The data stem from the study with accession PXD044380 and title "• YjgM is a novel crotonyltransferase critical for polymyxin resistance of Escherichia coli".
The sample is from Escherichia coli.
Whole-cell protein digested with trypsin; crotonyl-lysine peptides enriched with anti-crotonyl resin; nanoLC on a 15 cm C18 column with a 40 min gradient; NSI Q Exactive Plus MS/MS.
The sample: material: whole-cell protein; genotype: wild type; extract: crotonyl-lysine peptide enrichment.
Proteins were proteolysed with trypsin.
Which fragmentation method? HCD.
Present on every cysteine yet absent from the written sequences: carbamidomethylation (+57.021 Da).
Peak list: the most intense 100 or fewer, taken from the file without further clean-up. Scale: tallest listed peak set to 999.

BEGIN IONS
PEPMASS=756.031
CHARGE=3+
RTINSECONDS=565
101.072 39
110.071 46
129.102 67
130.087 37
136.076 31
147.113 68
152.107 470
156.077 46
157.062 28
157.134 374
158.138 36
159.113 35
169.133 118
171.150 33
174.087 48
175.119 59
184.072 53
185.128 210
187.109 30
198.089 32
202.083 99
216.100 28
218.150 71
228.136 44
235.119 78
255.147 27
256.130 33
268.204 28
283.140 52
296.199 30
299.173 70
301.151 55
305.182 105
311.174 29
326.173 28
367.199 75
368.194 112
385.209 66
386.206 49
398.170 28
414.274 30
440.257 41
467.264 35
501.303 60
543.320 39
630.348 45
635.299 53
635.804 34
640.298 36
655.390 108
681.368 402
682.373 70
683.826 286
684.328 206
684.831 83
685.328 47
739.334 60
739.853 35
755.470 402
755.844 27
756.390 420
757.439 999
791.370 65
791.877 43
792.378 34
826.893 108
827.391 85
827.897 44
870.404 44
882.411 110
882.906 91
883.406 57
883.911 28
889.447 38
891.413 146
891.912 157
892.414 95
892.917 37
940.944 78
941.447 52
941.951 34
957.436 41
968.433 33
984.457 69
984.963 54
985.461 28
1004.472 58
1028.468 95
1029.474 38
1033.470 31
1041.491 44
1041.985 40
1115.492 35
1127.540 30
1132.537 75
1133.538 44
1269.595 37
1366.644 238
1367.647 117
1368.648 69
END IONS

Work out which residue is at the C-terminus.
K (lysine).

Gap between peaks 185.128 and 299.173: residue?
Here the gap is 114.045, a match for asparagine (N) with its residue mass of 114.043.

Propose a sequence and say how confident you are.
{"ALNSVEASQPHQDQMEK[Crotonyl]SAK": "99%"}

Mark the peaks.
mz,ion
157.134,a2
683.826,y11^2
1366.644,y11
185.128,b2
684.328,y11^2 iso1
891.912,y15^2 iso1
891.413,y15^2
1367.647,y11 iso1
368.194,b4-18
882.411,y15-18^2
826.893,y14^2
305.182,y3
202.083,internal NS
892.414,y15^2 iso2
882.906,y15-18^2 iso1
827.391,y14^2 iso1
684.831,y11^2 iso2
235.119,internal PH
940.944,y16^2
1132.537,y9
218.150,y2
299.173,b3
984.457,y17^2
1368.648,y11 iso2
147.113,y1
129.102,y1-18
791.370,y13^2
501.303,y4
739.334,y12-17^2
1004.472,y8
883.406,y15-18^2 iso2
301.151,internal NSV
984.963,y17^2 iso1
184.072,internal NS-18
635.299,y10^2
283.140,internal NSV-18
941.447,y16^2 iso1
386.206,b4
174.087,internal NS-28
685.328,y11^2 iso3
110.071,imm(H)
630.348,y5
228.136,internal LN
1041.491,y18^2
1133.538,p^2
827.897,y14^2 iso2
791.877,y13^2 iso1
1041.985,y18^2 iso1
101.072,imm(Q)
889.447,y7
892.917,y15^2 iso3
1269.595,y10
130.087,y1-17
158.138,a2 iso1
159.113,internal SV-28
467.264,b5-18
941.951,y16^2 iso2
635.804,y10^2 iso1
792.378,y13^2 iso2
198.089,internal SQ-18
187.109,internal SV
883.911,y15-18^2 iso3
985.461,y17^2 iso2
216.100,internal SQ
326.173,internal EK[Crotonyl]